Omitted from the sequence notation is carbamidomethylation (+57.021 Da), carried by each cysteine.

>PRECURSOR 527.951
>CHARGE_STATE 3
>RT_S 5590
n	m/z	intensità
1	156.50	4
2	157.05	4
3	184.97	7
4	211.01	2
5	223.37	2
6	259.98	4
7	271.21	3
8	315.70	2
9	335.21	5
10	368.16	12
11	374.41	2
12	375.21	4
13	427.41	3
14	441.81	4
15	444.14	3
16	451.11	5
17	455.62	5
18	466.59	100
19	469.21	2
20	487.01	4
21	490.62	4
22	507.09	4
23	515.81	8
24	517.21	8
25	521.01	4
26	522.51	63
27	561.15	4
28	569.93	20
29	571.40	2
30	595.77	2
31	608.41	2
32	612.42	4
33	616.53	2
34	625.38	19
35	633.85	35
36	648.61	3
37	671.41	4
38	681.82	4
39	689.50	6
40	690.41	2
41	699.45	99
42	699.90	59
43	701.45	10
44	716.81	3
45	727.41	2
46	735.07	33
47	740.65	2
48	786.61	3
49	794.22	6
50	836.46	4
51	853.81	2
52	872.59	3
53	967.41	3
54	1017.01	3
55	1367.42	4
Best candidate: LAMQGDILGASAHGIK
P(correct): 0.99
Next best: nothing close
PTMs: none
Bonds covered: 7 of 15
Protein: Methylenetetrahydrofolate reductase (dnl_57470, A0A975BD66)
Order taken from the database: G5-I7, L8-A10, S11-G14, I15-K16
Explained peaks:
466.59 → y14^3+
699.45 → y14^2+
633.85 → y13^2+
735.07 → y15^2+
569.93 → y12^2+
701.45 → a7
184.97 → b2
612.42 → y6
259.98 → y2
157.05 → a2
507.09 → y5-18
427.41 → y9^2+
444.14 → b4

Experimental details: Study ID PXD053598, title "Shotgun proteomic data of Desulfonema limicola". The sample under study is from Desulfonema limicola str. Jadebusen. Sample conditions: strain: Jadebusen; material: cells; extract: whole-cell urea/thiourea lysate, tryptic in-solution digest (shotgun). Protease for the digest: trypsin. The spectra were recorded on Bruker Daltonics amaZon series. MS2 resolution: low (0.5 m/z tolerance).